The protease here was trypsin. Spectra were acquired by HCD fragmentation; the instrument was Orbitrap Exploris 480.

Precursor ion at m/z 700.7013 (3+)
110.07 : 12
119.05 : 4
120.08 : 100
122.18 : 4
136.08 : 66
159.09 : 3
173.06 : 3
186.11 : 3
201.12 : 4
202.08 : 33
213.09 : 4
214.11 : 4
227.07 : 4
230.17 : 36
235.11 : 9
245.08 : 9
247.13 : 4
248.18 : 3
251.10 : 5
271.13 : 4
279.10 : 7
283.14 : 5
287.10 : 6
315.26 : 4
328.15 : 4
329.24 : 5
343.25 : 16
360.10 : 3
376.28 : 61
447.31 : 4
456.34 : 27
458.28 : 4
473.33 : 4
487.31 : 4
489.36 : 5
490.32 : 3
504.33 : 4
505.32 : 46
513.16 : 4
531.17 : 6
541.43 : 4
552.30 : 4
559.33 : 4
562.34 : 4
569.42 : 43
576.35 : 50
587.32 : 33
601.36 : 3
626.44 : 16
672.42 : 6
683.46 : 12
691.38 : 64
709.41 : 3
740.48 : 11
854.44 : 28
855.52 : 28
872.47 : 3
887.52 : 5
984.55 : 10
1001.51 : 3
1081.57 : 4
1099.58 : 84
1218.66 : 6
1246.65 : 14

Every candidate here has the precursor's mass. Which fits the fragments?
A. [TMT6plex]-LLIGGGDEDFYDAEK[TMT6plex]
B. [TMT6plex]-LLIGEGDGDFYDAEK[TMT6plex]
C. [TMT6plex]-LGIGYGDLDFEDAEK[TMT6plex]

A: [TMT6plex]-LLIGGGDEDFYDAEK[TMT6plex].

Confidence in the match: 99%
Ion assignments:
| m/z | ion |
|---|---|
| 120.08 | immonium F |
| 136.08 | immonium Y |
| 173.06 | internal GD |
| 227.07 | internal DE-H2O |
| 230.17 | intact tag |
| 245.08 | internal DE |
| 251.10 | internal YD-CO |
| 279.10 | internal YD |
| 287.10 | internal GGGD |
| 315.26 | a1 |
| 343.25 | b1 |
| 360.10 | internal DED |
| 376.28 | y1 |
| 456.34 | b2 |
| 487.31 | y2-H2O |
| 505.32 | y2 |
| 541.43 | a3 |
| 559.33 | y3-NH3 |
| 569.42 | b3 |
| 576.35 | y3 |
| 626.44 | b4 |
| 683.46 | b5 |
| 691.38 | y4 |
| 740.48 | b6 |
| 854.44 | y5 |
| 855.52 | b7 |
| 984.55 | b8 |
| 1001.51 | y6 |
| 1081.57 | b9-H2O |
| 1099.58 | b9 |
| 1218.66 | a10 |
| 1246.65 | b10 |